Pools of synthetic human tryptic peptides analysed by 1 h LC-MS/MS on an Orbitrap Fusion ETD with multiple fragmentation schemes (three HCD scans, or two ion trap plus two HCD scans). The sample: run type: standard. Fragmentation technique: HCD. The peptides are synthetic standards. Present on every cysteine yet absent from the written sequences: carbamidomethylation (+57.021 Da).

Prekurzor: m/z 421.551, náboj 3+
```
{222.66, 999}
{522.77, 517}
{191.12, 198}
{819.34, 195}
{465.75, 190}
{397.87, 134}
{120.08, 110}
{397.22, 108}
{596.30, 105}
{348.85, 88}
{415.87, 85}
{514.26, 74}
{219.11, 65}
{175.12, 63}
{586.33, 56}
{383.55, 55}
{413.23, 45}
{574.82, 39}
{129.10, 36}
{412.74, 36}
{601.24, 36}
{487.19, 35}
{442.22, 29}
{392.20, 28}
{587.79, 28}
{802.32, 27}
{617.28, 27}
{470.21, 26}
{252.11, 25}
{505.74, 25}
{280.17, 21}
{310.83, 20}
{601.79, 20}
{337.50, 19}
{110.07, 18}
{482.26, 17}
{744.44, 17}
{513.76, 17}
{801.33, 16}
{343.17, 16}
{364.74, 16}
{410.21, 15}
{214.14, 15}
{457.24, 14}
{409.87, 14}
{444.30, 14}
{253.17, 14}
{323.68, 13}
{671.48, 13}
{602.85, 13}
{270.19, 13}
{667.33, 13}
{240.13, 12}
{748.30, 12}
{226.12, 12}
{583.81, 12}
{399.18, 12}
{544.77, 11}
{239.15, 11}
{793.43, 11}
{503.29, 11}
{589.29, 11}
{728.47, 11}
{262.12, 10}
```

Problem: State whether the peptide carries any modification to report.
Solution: No.

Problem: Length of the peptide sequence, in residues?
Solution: Residue count: 10.

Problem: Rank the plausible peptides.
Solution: AFNHFSDLRR 0.99

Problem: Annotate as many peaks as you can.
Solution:
  110.07 imm(H)
  120.08 imm(F)
  175.12 y1+
  191.12 a2+
  214.14 y3-NH3++
  219.11 b2+
  222.66 y3++
  252.11 NH internal
  262.12 FN internal
  270.19 LR internal
  310.83 y7+++
  323.68 y5++
  348.85 y8+++
  397.22 y6++
  397.87 y9+++
  399.18 FNH internal
  415.87 precursor-NH3+++
  442.22 a4+
  444.30 y3+
  457.24 y7-NH3++
  465.75 y7++
  470.21 b4+
  487.19 HFSD internal
  513.76 y8-H2O++
  514.26 y8-NH3++
  522.77 y8++
  544.77 b9++
  587.79 y9-NH3++
  589.29 a5+
  596.30 y9++
  617.28 b5+
  793.43 y6+
  801.33 b7-H2O+
  802.32 b7-NH3+
  819.34 b7+